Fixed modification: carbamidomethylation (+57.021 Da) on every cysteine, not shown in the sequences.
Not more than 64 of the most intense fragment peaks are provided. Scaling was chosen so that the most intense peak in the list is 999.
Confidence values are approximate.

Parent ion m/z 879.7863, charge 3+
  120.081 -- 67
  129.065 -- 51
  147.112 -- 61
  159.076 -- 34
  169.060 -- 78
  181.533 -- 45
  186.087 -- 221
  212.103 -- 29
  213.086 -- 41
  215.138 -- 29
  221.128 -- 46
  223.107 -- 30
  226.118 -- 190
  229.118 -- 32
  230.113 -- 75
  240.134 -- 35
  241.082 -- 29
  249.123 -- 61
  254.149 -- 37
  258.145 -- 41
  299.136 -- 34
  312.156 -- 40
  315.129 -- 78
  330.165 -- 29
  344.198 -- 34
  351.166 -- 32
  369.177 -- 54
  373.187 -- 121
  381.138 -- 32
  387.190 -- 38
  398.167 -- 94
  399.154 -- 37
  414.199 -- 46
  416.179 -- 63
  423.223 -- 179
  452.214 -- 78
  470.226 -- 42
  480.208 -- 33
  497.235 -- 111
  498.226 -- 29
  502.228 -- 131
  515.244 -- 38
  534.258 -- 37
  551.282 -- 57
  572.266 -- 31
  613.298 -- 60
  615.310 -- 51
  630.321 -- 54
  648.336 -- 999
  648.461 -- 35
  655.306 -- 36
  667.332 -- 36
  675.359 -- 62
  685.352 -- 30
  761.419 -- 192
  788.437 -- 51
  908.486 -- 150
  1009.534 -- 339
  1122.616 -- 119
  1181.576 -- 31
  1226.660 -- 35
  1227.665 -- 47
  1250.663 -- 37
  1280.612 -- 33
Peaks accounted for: 147.112 = y1; 423.223 = y3; 551.282 = y4; 648.336 = y5; 761.419 = y6; 908.486 = y7; 1009.534 = y8; 1122.616 = y9; 186.087 = b2; 315.129 = b3; 416.179 = b4; 515.244 = b5; 572.266 = b6; 258.145 = y2-H2O; 534.258 = y4-NH3; 630.321 = y5-H2O; 169.060 = b2-NH3; 398.167 = b4-H2O; 399.154 = b4-NH3; 497.235 = b5-H2O; 655.306 = b7-H2O; 1181.576 = b13-H2O; 129.065 = internal GA; 159.076 = internal GT; 212.103 = internal TQ-H2O; 215.138 = internal TL; 221.128 = internal TF-CO; 226.118 = internal PQ; 229.118 = internal LD; 230.113 = internal TQ; 249.123 = internal TF; 312.156 = internal ETV-H2O; 330.165 = internal ETV; 373.187 = internal PQF; 502.228 = internal PQFE; 120.081 = immonium F
Leading candidate: GQETVGTLDLGGASTQITFLPQFEK
Assignment confidence: 0.99
Alternative assignments: none in contention
Mods: none; Chemical formula: C117H185N29O40; Error: +1.4 ppm; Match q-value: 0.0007; Protein match: Ectonucleoside triphosphate diphosphohydrolase 5 (Entpd5, Q9WUZ9); Protein positions: 190-214; Protein's organism: Mus musculus

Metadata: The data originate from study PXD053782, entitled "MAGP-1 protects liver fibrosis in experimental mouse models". In terms of species, the sample is from Mus musculus. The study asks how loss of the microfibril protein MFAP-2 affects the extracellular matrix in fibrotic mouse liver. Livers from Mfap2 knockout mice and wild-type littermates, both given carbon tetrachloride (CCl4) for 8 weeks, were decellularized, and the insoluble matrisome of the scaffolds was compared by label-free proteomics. Conditions of this sample: material: liver extracellular matrix scaffold; genotype: wild type (Mfap2+/+ littermate); treatment: carbon tetrachloride (CCl4) injection; time: 8 weeks of CCl4; extract: decellularized insoluble matrix, in-solution digest. Peptides were produced with trypsin as the protease. Run on LTQ Orbitrap Elite, fragmented with HCD.